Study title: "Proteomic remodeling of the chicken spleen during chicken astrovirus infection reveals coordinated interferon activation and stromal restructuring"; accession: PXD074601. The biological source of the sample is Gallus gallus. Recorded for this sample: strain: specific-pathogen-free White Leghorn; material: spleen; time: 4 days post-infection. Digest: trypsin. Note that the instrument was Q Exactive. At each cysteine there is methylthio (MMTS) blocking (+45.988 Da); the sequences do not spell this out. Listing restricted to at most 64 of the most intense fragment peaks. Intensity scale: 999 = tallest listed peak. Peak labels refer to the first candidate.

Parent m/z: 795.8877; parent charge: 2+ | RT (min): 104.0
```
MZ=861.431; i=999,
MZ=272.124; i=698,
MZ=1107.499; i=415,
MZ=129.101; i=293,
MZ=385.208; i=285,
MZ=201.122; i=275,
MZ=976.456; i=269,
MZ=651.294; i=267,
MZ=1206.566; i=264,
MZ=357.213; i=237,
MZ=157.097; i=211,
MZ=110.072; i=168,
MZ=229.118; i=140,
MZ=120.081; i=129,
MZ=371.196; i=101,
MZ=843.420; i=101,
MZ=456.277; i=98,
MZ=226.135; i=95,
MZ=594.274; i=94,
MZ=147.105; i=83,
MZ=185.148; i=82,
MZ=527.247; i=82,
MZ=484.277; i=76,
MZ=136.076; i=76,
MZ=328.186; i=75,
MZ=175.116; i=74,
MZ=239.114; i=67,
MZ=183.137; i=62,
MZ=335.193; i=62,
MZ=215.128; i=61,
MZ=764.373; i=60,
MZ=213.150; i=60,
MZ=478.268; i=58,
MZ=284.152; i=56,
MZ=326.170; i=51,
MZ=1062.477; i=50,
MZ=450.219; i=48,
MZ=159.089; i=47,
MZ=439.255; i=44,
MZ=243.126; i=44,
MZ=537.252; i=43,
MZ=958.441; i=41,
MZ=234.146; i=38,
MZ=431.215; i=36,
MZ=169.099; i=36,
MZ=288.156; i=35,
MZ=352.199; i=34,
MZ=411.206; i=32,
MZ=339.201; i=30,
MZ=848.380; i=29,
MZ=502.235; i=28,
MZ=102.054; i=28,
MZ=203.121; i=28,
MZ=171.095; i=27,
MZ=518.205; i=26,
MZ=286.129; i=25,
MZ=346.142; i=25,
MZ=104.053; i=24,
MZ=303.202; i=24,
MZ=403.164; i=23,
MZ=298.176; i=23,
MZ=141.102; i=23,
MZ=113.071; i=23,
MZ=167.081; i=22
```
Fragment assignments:
104.053: M immonium
129.101: a2
157.097: b2
201.122: int DI-CO
229.118: int DI
234.146: y2
272.124: b3
326.170: int DPL
328.186: int VDI
335.193: y3
346.142: int VMD
357.213: a4
385.208: b4
431.215: y9++
450.219: y4
484.277: b5
527.247: int PLGGSD
537.252: y5
594.274: y6
651.294: y7
764.373: y8
843.420: y9-H2O
861.431: y9
958.441: y10-H2O
976.456: y10
1107.499: y11
1206.566: y12
First choice: GVDIVMDPLGGSDTSK
ID confidence: secure
PTMs: none
Calculated monoisotopic mass: 1589.7607 Da
Protein match: Vesicle amine transport 1 (VAT1, A0A8V0ZQV0)
Neutral mass: 1589.761 Da